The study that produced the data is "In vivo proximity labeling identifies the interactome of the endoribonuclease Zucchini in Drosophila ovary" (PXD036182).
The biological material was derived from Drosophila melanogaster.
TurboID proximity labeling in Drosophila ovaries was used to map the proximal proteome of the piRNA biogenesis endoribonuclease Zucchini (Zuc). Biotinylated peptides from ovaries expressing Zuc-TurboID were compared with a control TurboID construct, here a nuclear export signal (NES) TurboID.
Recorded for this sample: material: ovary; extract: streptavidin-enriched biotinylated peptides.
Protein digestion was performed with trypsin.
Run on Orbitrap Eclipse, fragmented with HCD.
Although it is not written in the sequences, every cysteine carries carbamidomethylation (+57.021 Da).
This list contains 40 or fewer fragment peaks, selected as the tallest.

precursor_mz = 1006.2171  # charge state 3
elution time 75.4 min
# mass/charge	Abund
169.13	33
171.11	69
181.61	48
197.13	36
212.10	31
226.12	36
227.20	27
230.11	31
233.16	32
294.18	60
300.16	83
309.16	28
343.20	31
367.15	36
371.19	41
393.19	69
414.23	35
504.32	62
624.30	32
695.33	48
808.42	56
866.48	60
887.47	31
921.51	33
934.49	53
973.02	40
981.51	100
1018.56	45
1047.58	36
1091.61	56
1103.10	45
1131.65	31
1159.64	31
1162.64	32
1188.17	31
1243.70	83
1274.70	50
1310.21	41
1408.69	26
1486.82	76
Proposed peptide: VAEVATQLFITNDKPNIAGLILAGSADFK
Estimated confidence: strong, 90%
Close rivals: n/a
Modifications: none | Chemical formula: C137H222N34O42 | Cleavages seen: 13 of 28 | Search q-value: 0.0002 | Source protein: Eukaryotic peptide chain release factor subunit 1 (eRF1, Q9VPH7) | Taxon: Drosophila melanogaster | Neutral mass: 3015.629 Da
Peaks accounted for: {"300.16": "b3", "1486.82": "y15", "171.11": "b2", "294.18": "y2", "1091.61": "y11", "808.42": "y8", "695.33": "y7", "1103.10": "y21^2+", "371.19": "internal-AEVA", "973.02": "y19^2+", "414.23": "internal-ATQL", "921.51": "y9", "1162.64": "y12", "624.30": "y6", "343.20": "internal-TQL", "1159.64": "y22^2+", "1188.17": "b23-H2O^2+"}
Likely co-fragmented peptide: AFIGHALGVDPQTVQIPVIGGHSGVTILPVLSQSQPLFK (4+), giving y4 504.32, b9 866.48, y8 934.49, b10 981.51, y9 1047.58, y11 1243.70